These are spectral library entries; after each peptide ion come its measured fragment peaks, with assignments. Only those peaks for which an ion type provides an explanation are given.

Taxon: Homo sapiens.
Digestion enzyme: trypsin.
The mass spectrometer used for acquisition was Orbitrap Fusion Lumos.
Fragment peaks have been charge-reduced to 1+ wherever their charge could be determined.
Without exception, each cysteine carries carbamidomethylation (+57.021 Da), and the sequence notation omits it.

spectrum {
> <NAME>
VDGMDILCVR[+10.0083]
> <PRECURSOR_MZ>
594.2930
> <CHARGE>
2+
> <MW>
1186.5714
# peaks
185.127;84 y1
187.107;127 a2
201.123;60 internal-DI-CO
215.102;202 b2
229.118;21 internal-DI
272.124;261 b3
284.195;24 y2
304.097;58 internal-DGM
417.179;16 internal-GMDI
419.123;61 internal-DGMD
444.226;196 y3
500.181;45 b5-H2O
518.191;67 b5
557.311;475 y4
603.280;21 a6
631.279;19 b6
670.395;342 y5
785.422;1000 y6
916.463;117 y7
973.484;903 y8
1070.498;30 y9-H2O
1088.511;689 y9
}
Confidence: 0.99

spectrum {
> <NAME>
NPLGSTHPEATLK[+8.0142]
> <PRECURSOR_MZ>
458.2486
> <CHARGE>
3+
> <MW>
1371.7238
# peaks
110.071;56 imm. H
137.116;112 y1-H2O
155.127;142 y1
184.109;49 a2
195.076;86 b2-NH3
212.103;134 b2
402.229;104 y7^2+
452.753;76 y8^2+
593.304;23 internal-PLGSTH
666.393;674 y6
1030.542;152 y10-H2O
1048.554;1000 y10
1161.639;278 y11
1258.690;352 y12
}
Confidence: 0.99

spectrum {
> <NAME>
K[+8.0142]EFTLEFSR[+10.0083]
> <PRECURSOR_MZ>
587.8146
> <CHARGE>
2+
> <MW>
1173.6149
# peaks
120.081;26 imm. F
185.127;28 y1
248.148;59 b2-H2O
266.159;20 b2
413.227;12 b3
419.227;28 y3
548.274;35 y4
661.357;68 y5
762.402;126 y6
891.461;16 y7-H2O
909.471;356 y7
1020.503;15 y8-H2O
1038.514;342 y8
1174.620;1000 precursor
}
Confidence: 0.99